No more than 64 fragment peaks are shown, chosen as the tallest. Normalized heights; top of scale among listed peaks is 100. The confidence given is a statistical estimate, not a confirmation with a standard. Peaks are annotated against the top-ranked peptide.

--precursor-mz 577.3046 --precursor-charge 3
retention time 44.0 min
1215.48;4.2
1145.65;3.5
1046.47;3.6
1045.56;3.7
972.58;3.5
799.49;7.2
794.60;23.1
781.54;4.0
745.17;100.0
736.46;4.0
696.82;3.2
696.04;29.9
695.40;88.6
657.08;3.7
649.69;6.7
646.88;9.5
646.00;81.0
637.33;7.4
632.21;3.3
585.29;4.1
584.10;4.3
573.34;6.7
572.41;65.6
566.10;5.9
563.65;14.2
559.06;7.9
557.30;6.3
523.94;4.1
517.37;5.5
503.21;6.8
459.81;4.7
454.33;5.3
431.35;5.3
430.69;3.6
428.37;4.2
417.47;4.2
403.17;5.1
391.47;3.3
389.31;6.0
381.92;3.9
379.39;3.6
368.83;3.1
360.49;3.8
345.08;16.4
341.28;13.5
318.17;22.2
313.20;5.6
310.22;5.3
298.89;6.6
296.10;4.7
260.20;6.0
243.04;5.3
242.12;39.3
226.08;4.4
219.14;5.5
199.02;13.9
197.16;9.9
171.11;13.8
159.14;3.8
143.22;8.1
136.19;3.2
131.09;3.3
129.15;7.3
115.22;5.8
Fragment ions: [(345.08, "y3"), (517.37, "y5"), (632.21, "y6"), (523.94, "y10++"), (572.41, "y11++"), (646.00, "y12++"), (695.40, "y13++"), (745.17, "y14++"), (794.60, "y15++"), (143.22, "b2"), (242.12, "b3"), (341.28, "b4"), (171.11, "b4++"), (563.65, "y11-H2O++ or y11-NH3++")]
First choice: AAVVVFPGSNRDGDVAR
Estimated probability: 99%
Other candidates: none found
Modified residues: none
Molecular formula: C74H120N24O24
Theoretical neutral mass: 1728.8907 Da
Mass error: +0.7 ppm
Organism: Methylorubrum extorquens
Order not shown by the fragments: G8-R11, G13-D14, V15-R17

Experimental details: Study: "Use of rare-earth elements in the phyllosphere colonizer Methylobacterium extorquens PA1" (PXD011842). Organism: Methylorubrum extorquens PA1. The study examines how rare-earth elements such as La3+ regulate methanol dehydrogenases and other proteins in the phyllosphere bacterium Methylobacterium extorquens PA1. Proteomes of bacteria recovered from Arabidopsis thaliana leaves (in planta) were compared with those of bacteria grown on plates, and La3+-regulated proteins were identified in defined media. Experimental condition: strain: PA1; material: bacterial cells; setting: in planta (Arabidopsis thaliana phyllosphere). Cleaved with trypsin. Acquired on Orbitrap Fusion with HCD. Low-resolution MS/MS; allow 0.5 m/z on fragment masses.